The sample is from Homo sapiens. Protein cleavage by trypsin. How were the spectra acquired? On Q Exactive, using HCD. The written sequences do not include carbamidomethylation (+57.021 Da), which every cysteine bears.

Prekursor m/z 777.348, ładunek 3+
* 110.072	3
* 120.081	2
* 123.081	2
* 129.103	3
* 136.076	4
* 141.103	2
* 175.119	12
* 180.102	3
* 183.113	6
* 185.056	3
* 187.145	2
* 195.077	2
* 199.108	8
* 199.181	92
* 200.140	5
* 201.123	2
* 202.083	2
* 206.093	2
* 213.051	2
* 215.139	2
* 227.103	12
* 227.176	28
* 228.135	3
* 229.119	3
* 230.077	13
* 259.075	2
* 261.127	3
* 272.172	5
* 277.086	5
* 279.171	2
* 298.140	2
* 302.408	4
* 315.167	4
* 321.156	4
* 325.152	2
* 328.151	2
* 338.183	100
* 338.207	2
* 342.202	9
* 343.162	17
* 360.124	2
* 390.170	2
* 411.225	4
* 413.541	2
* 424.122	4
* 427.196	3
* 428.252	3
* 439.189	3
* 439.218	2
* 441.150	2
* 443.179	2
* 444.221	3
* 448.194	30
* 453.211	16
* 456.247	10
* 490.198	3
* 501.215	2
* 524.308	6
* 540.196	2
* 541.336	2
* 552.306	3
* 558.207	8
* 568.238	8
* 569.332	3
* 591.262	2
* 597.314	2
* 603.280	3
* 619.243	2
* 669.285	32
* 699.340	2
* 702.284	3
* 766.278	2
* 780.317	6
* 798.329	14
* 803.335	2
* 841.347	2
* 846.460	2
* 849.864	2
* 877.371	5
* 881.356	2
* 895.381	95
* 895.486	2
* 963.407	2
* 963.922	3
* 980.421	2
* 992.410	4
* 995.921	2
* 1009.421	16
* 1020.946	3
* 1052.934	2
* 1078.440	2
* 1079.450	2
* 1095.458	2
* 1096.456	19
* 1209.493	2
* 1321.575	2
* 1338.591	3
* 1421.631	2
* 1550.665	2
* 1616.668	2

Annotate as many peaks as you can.
175.119 -> y1 | 338.183 -> y2 | 453.211 -> y3 | 568.238 -> y4 | 669.285 -> y5 | 798.329 -> y6 | 895.381 -> y7 | 448.194 -> y7(2+) | 1009.421 -> y8 | 1096.456 -> y9 | 1338.591 -> y10 | 881.356 -> y13(2+) | 227.176 -> b2 | 342.202 -> b3 | 456.247 -> b4 | 569.332 -> b5 | 321.156 -> y2-NH3 | 780.317 -> y6-H2O | 877.371 -> y7-H2O | 439.189 -> y7-H2O(2+) | 1078.440 -> y9-H2O | 1321.575 -> y10-NH3 | 1421.631 -> y11-CH4SO | 1550.665 -> y12-CH4SO | 439.218 -> b4-NH3 | 552.306 -> b5-NH3 | 699.340 -> b6-NH3 | 199.181 -> a2 | 428.252 -> a4 | 541.336 -> a5 | 199.108 -> int PE-CO | 200.140 -> int NL-CO | 201.123 -> int LD-CO | 202.083 -> int SN | 227.103 -> int PE | 228.135 -> int NL | 229.119 -> int LD | 230.077 -> int DN | 259.075 -> int M[Oxidation]E-H2O | 261.127 -> int LM[Oxidation] | 277.086 -> int M[Oxidation]E | 328.151 -> int PET | 343.162 -> int LDN | 390.170 -> int LM[Oxidation]E | 424.122 -> int M[Oxidation]EM[Oxidation] | 443.179 -> int PETD | 444.221 -> int K[GG]SN | 490.198 -> int DNLM[Oxidation] | 558.207 -> int PETDD | 136.076 -> imm(Y) | 1079.450 -> y9-H2O isotope

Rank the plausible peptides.
ILDNLM[Oxidation]EM[Oxidation]K[GG]SNPETDDYR - 99%

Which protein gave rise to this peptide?
Sec1 family domain-containing protein 1 (SCFD1, Q8WVM8), residues 550 to 567.